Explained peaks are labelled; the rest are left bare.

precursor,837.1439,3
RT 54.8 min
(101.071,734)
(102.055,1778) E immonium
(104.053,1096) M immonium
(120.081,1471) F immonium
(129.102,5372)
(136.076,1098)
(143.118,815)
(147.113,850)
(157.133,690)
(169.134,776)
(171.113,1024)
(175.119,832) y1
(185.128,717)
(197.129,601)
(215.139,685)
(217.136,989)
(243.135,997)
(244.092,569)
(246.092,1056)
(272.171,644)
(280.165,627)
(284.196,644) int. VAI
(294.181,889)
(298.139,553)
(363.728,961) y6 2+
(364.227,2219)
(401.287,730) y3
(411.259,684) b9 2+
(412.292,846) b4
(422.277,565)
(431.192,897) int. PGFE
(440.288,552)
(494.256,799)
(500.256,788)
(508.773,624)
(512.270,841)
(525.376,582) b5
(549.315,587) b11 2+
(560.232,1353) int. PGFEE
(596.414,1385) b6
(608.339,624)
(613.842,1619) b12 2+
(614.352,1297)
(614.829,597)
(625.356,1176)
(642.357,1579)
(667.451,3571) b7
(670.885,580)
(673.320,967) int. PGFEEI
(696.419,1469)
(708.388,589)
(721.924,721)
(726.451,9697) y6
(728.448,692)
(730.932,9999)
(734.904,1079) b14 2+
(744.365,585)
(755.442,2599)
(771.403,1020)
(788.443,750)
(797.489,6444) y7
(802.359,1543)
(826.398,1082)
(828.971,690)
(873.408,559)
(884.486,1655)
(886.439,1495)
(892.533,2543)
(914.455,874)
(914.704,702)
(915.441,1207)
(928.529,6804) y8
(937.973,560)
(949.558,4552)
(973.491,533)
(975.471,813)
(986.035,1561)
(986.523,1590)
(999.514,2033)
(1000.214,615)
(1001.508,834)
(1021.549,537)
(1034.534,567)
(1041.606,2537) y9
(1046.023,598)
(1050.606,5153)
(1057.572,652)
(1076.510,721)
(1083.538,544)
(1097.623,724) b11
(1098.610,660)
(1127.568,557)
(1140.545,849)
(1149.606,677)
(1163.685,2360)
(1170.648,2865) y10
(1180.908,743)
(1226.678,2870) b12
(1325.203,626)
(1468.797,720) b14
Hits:
- KVAILAAPGFEEIELMAPLDILR (confidence 99%)
Elemental formula: C116H193N27O32S | Calculated monoisotopic mass: 2508.4026 Da | Share of listed intensity explained: 37% | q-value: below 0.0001 | Protein match: DJ-1 family protein (Amuc_0946, B2UQP3) | Location: 3-25 | Protein's organism: Akkermansia muciniphila

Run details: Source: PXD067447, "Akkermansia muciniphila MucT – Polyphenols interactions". The material is from Akkermansia muciniphila ATCC BAA-835. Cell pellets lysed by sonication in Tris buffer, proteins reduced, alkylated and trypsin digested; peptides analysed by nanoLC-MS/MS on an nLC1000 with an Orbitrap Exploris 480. Sample conditions: strain: MucT (ATCC BAA-835); material: cells; medium: basal medium; treatment: vehicle control; time: 12 h. The protease used was trypsin. Spectra were acquired by HCD fragmentation; the instrument was Orbitrap Exploris 480.